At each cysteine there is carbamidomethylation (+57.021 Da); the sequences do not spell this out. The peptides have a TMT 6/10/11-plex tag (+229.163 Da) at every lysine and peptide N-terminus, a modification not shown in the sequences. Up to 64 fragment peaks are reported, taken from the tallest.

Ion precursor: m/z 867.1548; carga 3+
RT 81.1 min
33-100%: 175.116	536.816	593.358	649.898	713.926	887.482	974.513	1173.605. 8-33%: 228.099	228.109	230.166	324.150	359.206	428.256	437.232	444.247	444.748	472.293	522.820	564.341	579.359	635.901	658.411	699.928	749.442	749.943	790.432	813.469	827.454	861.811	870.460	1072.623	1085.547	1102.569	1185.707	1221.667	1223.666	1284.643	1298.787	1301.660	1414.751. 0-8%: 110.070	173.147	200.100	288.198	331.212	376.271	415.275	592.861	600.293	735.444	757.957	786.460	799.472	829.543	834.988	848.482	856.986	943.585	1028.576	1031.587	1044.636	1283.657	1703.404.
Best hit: EIKNELLQAQSPPELYLR - 0.99
Chemical formula: C112[13C]8H197N27[15N]2O34
Theoretical neutral mass: 2598.4787 Da
Precursor mass error: -13.9 ppm
Bond coverage: 15 of 17
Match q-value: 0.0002
From protein: BAG family molecular chaperone regulator 5 (Bag5, Q8CI32)
Position in protein: 288-305
Precursor neutral mass: 2598.443 Da
Order taken from the database: P13-E14, L15-Y16
Annotation:
b5^2: 536.816
b6^2: 593.358
y7: 887.482
b7^2: 649.898
b8^2: 713.926
y8: 974.513
y10: 1173.605
y1: 175.116
y6: 790.432
y4: 564.341
y9: 1102.569
b1: 359.206
cleaved tag: 230.166
y11: 1301.660
b9^2 iso1: 749.943
b10^2: 813.469
y7-NH3: 870.460
b9^2: 749.442
b6: 1185.707
b5: 1072.623
y11-NH3: 1284.643
y7^2 iso1: 444.748
y7^2: 444.247
y12: 1414.751
y9-NH3: 1085.547
b2: 472.293
int. PPEL: 437.232
int. PPE: 324.150
b7: 1298.787
b3^2: 415.275
b11^2: 856.986
y11-H2O: 1283.657
a1: 331.212
y2: 288.198
b11-NH3^2: 848.482
b4: 943.585
b3: 829.543
int. QA: 200.100
int. PPELY: 600.293

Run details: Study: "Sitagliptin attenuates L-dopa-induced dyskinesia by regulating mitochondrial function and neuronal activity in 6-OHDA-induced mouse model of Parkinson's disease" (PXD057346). This one is from Mus musculus. Experimental condition: run type: fraction series; material: striatum; mixed conditions: vehicle + L-dopa and sitagliptin + L-dopa; fraction: fraction 09. Peptides were produced with trypsin as the protease. The fragmentation method was HCD, and the measurements were made on Orbitrap Exploris 240.